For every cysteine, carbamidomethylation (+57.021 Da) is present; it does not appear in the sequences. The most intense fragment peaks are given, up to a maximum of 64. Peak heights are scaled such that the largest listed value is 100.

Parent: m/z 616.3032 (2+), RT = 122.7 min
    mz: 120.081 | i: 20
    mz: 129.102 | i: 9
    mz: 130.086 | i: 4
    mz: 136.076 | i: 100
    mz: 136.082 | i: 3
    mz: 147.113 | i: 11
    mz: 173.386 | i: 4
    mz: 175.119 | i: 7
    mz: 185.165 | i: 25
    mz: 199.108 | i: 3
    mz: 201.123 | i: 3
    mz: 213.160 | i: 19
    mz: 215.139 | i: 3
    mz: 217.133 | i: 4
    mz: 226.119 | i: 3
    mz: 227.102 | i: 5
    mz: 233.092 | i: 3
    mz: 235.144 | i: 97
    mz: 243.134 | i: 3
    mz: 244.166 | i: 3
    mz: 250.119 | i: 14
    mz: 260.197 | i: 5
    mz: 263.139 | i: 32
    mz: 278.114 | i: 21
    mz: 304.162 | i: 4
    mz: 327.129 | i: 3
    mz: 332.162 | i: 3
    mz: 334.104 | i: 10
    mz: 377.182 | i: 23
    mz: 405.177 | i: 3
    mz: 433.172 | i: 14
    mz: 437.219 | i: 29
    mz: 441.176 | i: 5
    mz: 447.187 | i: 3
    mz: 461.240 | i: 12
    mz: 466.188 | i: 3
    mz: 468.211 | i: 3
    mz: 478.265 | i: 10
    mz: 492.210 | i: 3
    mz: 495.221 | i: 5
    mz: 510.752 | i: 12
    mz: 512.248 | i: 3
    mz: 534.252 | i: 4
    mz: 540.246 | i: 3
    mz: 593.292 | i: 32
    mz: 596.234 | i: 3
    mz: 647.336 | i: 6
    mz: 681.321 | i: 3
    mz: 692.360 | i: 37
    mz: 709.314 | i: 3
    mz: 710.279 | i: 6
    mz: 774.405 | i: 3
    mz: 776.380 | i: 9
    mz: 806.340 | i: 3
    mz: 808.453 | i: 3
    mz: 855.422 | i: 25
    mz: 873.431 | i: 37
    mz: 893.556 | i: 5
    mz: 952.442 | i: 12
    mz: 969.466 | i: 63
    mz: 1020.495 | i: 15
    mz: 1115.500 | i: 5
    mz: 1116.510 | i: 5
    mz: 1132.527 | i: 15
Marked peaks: 129.102 is y1-H2O, 130.086 is y1-NH3, 136.076 is immonium Y, 147.113 is y1, 235.144 is a2, 250.119 is int. YN-CO, 260.197 is y2, 263.139 is b2, 278.114 is int. YN, 332.162 is int. W[Dioxidation]I, 334.104 is int. DW[Dioxidation], 377.182 is b3, 433.172 is int. VDW[Dioxidation], 441.176 is int. YNY, 447.187 is int. DW[Dioxidation]I, 461.240 is y3-NH3, 478.265 is y3, 492.210 is int. NYVD, 512.248 is a4, 540.246 is b4, 593.292 is y4, 596.234 is int. YVDW[Dioxidation], 692.360 is y5, 855.422 is y6, 952.442 is y7-NH3, 969.466 is y7, 1115.500 is y8-NH3, 1116.510 is y8-NH3 M+1, 1132.527 is y8
Peptide matches:
* VYNYVDW[Dioxidation]IK (90%)
Calculated mass: 1230.5921 Da; Bond coverage: 8 of 8; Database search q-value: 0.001; Neutral mass: 1230.592 Da; Order not shown by the fragments: none

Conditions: Conditions of this sample: organism: human gut microbiota; material: fecal microbes (stool). The sample was digested using trypsin. Fragmentation: HCD; instrument: Orbitrap Fusion.